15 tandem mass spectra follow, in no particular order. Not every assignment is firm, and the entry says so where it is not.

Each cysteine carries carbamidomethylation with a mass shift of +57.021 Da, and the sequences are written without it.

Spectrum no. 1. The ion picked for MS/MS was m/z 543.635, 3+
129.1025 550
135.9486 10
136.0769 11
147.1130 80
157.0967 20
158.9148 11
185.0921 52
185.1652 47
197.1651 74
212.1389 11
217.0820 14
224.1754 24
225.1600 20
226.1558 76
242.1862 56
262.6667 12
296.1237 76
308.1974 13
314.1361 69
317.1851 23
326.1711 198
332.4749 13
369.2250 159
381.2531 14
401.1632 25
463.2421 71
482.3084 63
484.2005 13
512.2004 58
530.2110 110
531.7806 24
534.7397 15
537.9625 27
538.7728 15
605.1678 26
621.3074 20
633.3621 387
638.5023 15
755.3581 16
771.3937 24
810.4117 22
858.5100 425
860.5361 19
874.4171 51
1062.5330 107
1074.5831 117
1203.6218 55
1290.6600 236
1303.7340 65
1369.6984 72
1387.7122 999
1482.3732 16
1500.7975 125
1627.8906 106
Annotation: none
Putative peptide: no confident match

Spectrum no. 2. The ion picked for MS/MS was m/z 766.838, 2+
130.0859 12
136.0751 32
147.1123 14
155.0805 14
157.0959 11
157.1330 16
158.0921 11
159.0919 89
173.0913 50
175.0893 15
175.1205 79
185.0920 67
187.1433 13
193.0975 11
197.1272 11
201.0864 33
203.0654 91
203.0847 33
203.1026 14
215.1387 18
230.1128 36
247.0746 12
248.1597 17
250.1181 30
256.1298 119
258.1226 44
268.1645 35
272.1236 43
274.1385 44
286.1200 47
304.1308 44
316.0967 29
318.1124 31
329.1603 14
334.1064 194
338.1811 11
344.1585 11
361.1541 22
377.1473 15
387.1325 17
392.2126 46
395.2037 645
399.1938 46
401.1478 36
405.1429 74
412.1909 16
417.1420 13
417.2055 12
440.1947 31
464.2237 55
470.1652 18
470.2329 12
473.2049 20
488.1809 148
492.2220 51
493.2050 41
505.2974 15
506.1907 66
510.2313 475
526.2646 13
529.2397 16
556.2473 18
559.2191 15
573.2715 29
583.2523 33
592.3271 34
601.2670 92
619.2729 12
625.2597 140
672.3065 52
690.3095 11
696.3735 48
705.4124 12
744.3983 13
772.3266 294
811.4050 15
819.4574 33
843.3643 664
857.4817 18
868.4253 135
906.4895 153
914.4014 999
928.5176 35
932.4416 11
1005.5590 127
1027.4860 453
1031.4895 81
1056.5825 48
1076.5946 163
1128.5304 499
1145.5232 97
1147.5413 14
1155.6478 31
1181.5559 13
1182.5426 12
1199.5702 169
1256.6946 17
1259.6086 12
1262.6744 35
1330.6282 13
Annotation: 136.0751: imm(Y) | 155.0805: int(AT-H2O) | 158.0921: y1-NH3 | 173.0913: int(AT) | 175.0893: int(MA-CO) | 175.1205: y1 | 187.1433: int(TL-CO) | 197.1272: int(TL-H2O) | 203.0654: b2 | 203.0847: int(MA) | 215.1387: int(TL) | 247.0746: int(DM) | 286.1200: int(MAT-H2O) | 304.1308: int(MAT) | 316.0967: b3-H2O | 318.1124: int(DMA) | 334.1064: b3 | 338.1811: y2 | 377.1473: a4 | 387.1325: b4-H2O | 395.2037: y3 | 405.1429: b4 | 488.1809: b5-H2O | 492.2220: y4-H2O | 493.2050: y4-NH3 | 506.1907: b5 | 510.2313: y4 | 601.2670: b6-H2O | 619.2729: b6 | 625.2597: y5 | 672.3065: b7-H2O | 690.3095: b7 | 772.3266: y6 | 843.3643: y7 | 914.4014: y8 | 1027.4860: y9 | 1128.5304: y10 | 1181.5559: y11-H2O | 1182.5426: y11-NH3 | 1199.5702: y11
Putative peptide: SDMATLAAFDN(deam)GYR
Estimated probability: 0.99
Stretches of unproven order: S1-D2

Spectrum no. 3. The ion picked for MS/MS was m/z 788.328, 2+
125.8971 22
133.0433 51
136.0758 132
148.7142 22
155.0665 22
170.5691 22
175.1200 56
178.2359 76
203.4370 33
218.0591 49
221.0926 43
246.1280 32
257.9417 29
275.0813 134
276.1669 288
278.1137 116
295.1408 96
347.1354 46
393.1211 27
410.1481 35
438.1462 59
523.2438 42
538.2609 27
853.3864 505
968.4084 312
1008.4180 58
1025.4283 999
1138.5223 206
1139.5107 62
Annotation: 133.0433: imm(C(cam)) | 136.0758: imm(Y) | 175.1200: y1 | 218.0591: int(GC) | 221.0926: b2 | 275.0813: int(GGC) | 276.1669: y2 | 278.1137: b3 | 410.1481: a4 | 438.1462: b4 | 538.2609: y4 | 853.3864: y7 | 968.4084: y8 | 1008.4180: y9-NH3 | 1025.4283: y9 | 1138.5223: y10
Putative peptide: YGGCLGN(deam)SNNFDTR
Estimated probability: 0.90
Alternative assignments: YGGCLGNSNN(deam)FDTR (0.05)
The fragments leave the site open.
Stretches of unproven order: Y1-G2, S8-N10, F11-D12

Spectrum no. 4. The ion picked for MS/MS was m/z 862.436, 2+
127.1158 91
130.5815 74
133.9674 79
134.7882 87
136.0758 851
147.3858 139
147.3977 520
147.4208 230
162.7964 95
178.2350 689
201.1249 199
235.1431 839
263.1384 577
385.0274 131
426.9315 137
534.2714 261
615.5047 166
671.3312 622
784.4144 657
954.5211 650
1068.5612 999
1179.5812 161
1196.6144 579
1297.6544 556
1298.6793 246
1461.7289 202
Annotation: 136.0758: imm(Y) | 235.1431: a2 | 263.1384: b2 | 534.2714: y4 | 671.3312: y5 | 784.4144: y6 | 954.5211: y8 | 1068.5612: y9 | 1179.5812: y10-NH3 | 1196.6144: y10 | 1297.6544: y11
Putative peptide: VYYTQNGILHMLDR as its M+1 isotope
Estimated probability: 0.99
Stretches of unproven order: V1-Y2, G7-I8, M11-R14

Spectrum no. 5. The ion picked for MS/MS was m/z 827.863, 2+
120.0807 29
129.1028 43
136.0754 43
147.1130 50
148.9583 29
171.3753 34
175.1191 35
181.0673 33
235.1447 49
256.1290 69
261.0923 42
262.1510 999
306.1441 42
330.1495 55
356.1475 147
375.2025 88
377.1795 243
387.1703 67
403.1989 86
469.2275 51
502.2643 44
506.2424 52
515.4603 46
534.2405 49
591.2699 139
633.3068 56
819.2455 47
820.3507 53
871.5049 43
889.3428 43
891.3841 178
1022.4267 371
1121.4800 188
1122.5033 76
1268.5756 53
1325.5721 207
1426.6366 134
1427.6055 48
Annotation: 120.0807: imm(F) | 175.1191: y1 | 256.1290: int(PTG) | 262.1510: y2 | 306.1441: int(TGF) | 330.1495: b3 | 377.1795: y3 | 387.1703: b4 | 403.1989: int(PTGF) | 502.2643: int(PTGFV) | 506.2424: a5 | 534.2405: b5 | 591.2699: y5 | 633.3068: b6 | 820.3507: y7 | 891.3841: y8 | 1022.4267: y9 | 1121.4800: y10 | 1268.5756: y11 | 1325.5721: y12 | 1426.6366: y13
Putative peptide: MPTGFVMANDVDN(deam)SR
Estimated probability: 0.99
Stretches of unproven order: M1-P2, N9-D10, V11-D12

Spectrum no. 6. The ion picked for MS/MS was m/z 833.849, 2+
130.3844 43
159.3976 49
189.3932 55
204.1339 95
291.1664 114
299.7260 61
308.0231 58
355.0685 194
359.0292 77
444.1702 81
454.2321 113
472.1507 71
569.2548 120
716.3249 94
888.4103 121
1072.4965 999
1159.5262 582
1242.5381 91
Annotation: 204.1339: y2 | 291.1664: y3 | 444.1702: b5-CH4SO | 454.2321: y4 | 569.2548: y5 | 716.3249: y6 | 888.4103: y8 | 1072.4965: y10 | 1159.5262: y11
Putative peptide: SN(deam)GTM(ox)SPSTAFDYSGK
Estimated probability: 0.90
Stretches of unproven order: S1-M5, P7-S8, T9-A10, G15-K16

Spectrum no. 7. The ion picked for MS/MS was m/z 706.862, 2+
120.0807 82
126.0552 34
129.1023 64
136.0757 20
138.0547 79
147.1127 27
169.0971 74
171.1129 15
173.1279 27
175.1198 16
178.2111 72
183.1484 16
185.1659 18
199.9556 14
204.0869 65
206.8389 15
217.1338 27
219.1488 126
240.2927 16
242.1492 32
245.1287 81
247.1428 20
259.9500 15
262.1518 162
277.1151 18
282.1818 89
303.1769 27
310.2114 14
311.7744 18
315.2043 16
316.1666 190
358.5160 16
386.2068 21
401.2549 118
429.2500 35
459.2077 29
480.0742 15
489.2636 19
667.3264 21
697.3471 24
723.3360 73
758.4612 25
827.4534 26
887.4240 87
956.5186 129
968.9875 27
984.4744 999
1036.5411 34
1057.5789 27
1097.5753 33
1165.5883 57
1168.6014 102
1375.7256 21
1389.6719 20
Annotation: 120.0807: imm(F) | 169.0971: int(PA) | 171.1129: int(IG) | 175.1198: y1 | 217.1338: a2 | 245.1287: b2 | 262.1518: y2 | 282.1818: int(PAL) | 316.1666: b3 | 401.2549: a4 | 429.2500: b4 | 887.4240: y8 | 984.4744: y9 | 1036.5411: b10 | 1097.5753: y10 | 1168.6014: y11
Putative peptide: FPALPPENIGN(deam)SR
Estimated probability: 0.90
Alternative assignments: FPALPPEN(deam)IGNSR (0.05)
The fragments leave the site open.
Stretches of unproven order: F1-P2, P6-G10

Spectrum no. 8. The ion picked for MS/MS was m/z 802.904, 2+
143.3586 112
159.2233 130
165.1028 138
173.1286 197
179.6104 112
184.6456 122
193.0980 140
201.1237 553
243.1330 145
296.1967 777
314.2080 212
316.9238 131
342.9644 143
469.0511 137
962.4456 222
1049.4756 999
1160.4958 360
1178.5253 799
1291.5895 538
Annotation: 173.1286: a2 | 201.1237: b2 | 243.1330: int(LE) | 296.1967: b3-H2O | 314.2080: b3 | 962.4456: y8 | 1049.4756: y9 | 1178.5253: y10
Putative peptide: ISLLESEN(deam)ENSIQK
Estimated probability: 0.45
Alternative assignments: ISLLESENEN(deam)SIQK (0.35); ISLLESENENSIQ(deam)K (0.05); anything else (0.15)
The fragments leave the site open.

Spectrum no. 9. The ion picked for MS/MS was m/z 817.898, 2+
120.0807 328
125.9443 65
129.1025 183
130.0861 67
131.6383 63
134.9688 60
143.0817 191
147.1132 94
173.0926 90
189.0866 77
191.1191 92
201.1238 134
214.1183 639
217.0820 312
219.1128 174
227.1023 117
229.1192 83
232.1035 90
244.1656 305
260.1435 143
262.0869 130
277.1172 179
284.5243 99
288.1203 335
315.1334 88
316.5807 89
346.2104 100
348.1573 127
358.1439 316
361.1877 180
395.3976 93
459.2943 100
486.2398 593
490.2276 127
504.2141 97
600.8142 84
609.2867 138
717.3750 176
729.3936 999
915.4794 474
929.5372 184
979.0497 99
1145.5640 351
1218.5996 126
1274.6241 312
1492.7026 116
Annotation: 120.0807: imm(F) | 129.1025: y1-H2O | 130.0861: y1-NH3 | 143.0817: b1 | 147.1132: y1 | 191.1191: int(AF-CO) | 214.1183: b2 | 219.1128: int(AF) | 227.1023: int(PE) | 244.1656: y2 | 260.1435: int(MK) | 277.1172: int(FE) | 348.1573: int(AFE) | 358.1439: int(PEM) | 361.1877: b3 | 486.2398: int(PEMK) | 490.2276: b4 | 729.3936: y6 | 915.4794: y7 | 1145.5640: y9 | 1274.6241: y10 | 1492.7026: y12
Putative peptide: (carb)-VAFETEWPEMKPK
Estimated probability: 0.85
Alternative assignments: anything else (0.15)
Stretches of unproven order: T5-E6, P8-K11

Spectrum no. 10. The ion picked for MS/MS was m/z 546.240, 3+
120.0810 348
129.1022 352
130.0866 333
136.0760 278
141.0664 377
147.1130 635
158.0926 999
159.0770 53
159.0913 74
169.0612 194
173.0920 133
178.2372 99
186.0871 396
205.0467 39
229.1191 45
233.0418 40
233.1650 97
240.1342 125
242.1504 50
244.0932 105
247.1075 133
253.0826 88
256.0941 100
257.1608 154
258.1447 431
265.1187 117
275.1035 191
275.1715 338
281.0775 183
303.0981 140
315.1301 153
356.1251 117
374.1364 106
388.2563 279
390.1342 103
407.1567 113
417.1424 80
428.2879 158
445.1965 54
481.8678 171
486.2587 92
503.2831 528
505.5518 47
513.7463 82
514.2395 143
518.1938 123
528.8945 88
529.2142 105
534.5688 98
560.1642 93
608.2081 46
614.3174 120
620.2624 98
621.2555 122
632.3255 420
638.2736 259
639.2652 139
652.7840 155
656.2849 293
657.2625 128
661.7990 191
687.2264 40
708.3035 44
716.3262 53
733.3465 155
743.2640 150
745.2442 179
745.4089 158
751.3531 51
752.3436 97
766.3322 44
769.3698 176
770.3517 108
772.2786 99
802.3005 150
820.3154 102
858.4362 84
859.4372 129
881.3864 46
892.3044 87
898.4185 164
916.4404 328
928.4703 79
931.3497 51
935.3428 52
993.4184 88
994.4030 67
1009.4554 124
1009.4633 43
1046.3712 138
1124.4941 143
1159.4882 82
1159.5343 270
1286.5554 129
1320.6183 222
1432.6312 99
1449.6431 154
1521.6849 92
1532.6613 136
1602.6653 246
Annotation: 120.0810: imm(F) | 129.1022: y1-H2O | 130.0866: y1-NH3 | 136.0760: imm(Y) | 147.1130: y1 | 158.0926: a2 | 169.0612: b2-NH3 | 186.0871: b2 | 229.1191: int(DL) | 242.1504: int(LQ) | 257.1608: y2-H2O | 258.1447: y2-NH3 | 275.1715: y2 | 315.1301: b3 | 388.2563: y3 | 486.2587: y4-NH3 | 503.2831: y4 | 614.3174: y5-H2O | 632.3255: y5 | 661.7990: y10²⁺ | 745.2442: b6 | 745.4089: y6 | 892.3044: b7
Putative peptide: NAEYDQFLEDLQK + an aluminium ion in place of three protons (+23.958 Da) (site open)
Estimated probability: 0.90

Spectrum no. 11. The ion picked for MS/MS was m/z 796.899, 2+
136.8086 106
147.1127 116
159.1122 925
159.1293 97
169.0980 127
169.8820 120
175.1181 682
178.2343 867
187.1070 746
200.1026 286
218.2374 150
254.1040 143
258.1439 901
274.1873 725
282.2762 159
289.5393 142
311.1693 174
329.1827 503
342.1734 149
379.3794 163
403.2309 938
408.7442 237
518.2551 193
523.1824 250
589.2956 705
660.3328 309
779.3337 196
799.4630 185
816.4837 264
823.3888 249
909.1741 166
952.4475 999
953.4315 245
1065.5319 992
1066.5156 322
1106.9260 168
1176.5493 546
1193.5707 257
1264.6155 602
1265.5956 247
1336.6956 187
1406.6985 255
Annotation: 147.1127: y1 | 159.1122: a2 | 169.0980: b2-H2O | 187.1070: b2 | 200.1026: int(AQ) | 258.1439: b3 | 311.1693: b4-H2O | 329.1827: b4 | 518.2551: y4 | 589.2956: y5 | 660.3328: y6 | 823.3888: y7 | 952.4475: y8 | 1065.5319: y9 | 1176.5493: y10-NH3 | 1193.5707: y10 | 1264.6155: y11 | 1406.6985: y13
Putative peptide: SVAAAQIEYAAQN(deam)QK
Estimated probability: 0.50
Alternative assignments: SVAAAQIEYAAQNQ(deam)K (0.35); SVAAAQIEYAAQ(deam)NQK (0.15)
The fragments leave the site open.

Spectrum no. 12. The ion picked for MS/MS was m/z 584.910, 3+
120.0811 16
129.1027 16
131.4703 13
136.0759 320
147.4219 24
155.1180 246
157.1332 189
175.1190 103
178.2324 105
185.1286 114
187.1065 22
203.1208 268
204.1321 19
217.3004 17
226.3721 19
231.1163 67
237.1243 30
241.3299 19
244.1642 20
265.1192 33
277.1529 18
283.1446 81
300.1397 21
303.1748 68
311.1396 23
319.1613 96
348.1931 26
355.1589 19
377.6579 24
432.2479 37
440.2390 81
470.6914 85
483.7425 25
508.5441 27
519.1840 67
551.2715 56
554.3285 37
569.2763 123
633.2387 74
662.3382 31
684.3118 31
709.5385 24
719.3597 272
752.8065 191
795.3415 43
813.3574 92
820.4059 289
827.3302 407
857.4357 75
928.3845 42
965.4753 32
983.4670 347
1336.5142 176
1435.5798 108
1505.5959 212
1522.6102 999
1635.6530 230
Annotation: 157.1332: int(AI-CO) | 175.1190: y1 | 185.1286: int(AI) | 187.1065: int(SV) | 203.1208: a2 | 231.1163: b2 | 300.1397: b3-H2O | 303.1748: y2 | 440.2390: y3 | 551.2715: y4-H2O | 569.2763: y4 | 633.2387: y10²⁺ | 684.3118: y5 | 752.8065: y13-H2O²⁺ | 795.3415: y6-H2O | 813.3574: y6 | 827.3302: y14²⁺ | 928.3845: y7 | 1336.5142: y11 | 1435.5798: y12 | 1505.5959: y13-NH3 | 1522.6102: y13 | 1635.6530: y14-H2O
Putative peptide: VMSVAIDADEDEHQR + a calcium ion in place of two protons (+37.947 Da) (site open)
Estimated probability: 0.90

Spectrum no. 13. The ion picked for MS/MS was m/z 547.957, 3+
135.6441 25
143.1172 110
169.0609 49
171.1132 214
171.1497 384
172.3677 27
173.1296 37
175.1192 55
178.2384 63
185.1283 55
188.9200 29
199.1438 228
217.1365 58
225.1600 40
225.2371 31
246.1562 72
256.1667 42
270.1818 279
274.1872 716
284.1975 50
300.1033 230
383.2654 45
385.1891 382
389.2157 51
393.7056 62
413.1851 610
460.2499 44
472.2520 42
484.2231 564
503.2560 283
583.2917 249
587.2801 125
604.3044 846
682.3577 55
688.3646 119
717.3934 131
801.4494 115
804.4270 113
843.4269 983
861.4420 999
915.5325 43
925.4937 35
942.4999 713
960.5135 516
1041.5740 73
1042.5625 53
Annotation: 143.1172: int(AV-CO) | 169.0609: b2 | 171.1132: int(AV) | 171.1497: int(VV-CO) | 175.1192: y1 | 185.1283: int(IA) | 199.1438: int(VV) | 256.1667: int(VVG) | 270.1818: int(AVV) | 274.1872: y2 | 284.1975: int(IAV) | 300.1033: b3 | 383.2654: int(IAVV) | 385.1891: a4 | 389.2157: y3 | 393.7056: y7-H2O²⁺ | 413.1851: b4 | 472.2520: y9-NH3²⁺ | 484.2231: b5 | 503.2560: y4 | 583.2917: b6 | 587.2801: y5-NH3 | 604.3044: y5 | 682.3577: b7 | 717.3934: y6 | 804.4270: y7 | 843.4269: y8-H2O | 861.4420: y8 | 925.4937: b10 | 942.4999: y9-H2O | 960.5135: y9 | 1041.5740: y10-H2O | 1042.5625: y10-NH3
Putative peptide: (pyro)-EGMIAVVVGSITNDVR
Estimated probability: 0.75
Alternative assignments: anything else (0.25)

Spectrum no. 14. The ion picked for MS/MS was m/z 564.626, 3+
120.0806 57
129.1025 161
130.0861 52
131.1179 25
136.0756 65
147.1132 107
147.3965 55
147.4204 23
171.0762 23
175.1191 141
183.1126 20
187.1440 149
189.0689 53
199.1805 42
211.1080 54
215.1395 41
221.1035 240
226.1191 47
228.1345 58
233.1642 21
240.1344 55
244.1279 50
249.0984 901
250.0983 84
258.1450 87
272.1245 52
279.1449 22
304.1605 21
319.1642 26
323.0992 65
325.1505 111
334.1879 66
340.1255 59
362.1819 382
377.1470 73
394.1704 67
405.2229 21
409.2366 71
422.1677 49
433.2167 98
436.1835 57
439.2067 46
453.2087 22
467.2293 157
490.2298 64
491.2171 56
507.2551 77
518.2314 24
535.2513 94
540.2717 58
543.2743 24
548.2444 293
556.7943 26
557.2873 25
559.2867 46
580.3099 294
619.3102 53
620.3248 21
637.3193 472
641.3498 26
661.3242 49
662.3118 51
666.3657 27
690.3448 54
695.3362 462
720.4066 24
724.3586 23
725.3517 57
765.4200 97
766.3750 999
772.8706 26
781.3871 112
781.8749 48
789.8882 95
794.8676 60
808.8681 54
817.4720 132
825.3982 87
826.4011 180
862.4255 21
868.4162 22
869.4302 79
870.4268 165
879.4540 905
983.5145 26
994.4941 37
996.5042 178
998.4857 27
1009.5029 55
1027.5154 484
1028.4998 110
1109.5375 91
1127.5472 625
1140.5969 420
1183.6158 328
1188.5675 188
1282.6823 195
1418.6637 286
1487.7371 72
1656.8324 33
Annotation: 120.0806: imm(F) | 129.1025: y1-H2O | 130.0861: y1-NH3 | 136.0756: imm(Y) | 147.1132: y1 | 211.1080: b2-NH3 | 228.1345: b2 | 258.1450: y2-H2O | 319.1642: y5²⁺ | 325.1505: b3 | 340.1255: int(NN(-nh3)Q) | 436.1835: b4-NH3 | 453.2087: b4 | 491.2171: int(PTYE) | 535.2513: b5-NH3 | 540.2717: y4 | 619.3102: y5-H2O | 637.3193: y5 | 724.3586: y12-NH3²⁺ | 765.4200: y6 | 781.3871: y13-NH3²⁺ | 789.8882: y13²⁺ | 862.4255: y7-H2O | 1009.5029: y8-H2O | 1027.5154: y8 | 1140.5969: y9
Putative peptide: LNN(-nh3)QVLFDKPTYEK
Estimated probability: 0.60
Alternative assignments: LNNQ(-nh3)VLFDKPTYEK (0.05); anything else (0.35)
The fragments leave the site open.

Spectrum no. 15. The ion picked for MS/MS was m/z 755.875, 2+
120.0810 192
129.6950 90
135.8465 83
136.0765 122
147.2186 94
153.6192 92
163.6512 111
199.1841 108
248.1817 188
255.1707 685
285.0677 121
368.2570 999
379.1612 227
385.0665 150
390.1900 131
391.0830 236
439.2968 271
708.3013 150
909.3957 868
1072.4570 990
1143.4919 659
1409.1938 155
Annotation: 120.0810: imm(F) | 136.0765: imm(Y) | 255.1707: b2 | 368.2570: b3 | 439.2968: b4 | 909.3957: y8 | 1072.4570: y9 | 1143.4919: y10
Putative peptide: (fo)-LLLAYGGQEFEDK
Estimated probability: 0.40
Alternative assignments: anything else (0.60)

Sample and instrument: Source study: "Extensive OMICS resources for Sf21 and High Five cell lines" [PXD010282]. The study covers Spodoptera frugiperda and Trichoplusia ni. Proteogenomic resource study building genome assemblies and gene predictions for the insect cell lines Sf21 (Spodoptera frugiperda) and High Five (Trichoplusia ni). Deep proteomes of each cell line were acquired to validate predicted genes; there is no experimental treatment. The peptides result from digestion with trypsin. Multiply charged fragments may be listed at their singly charged m/z, since the data were charge-deconvoluted.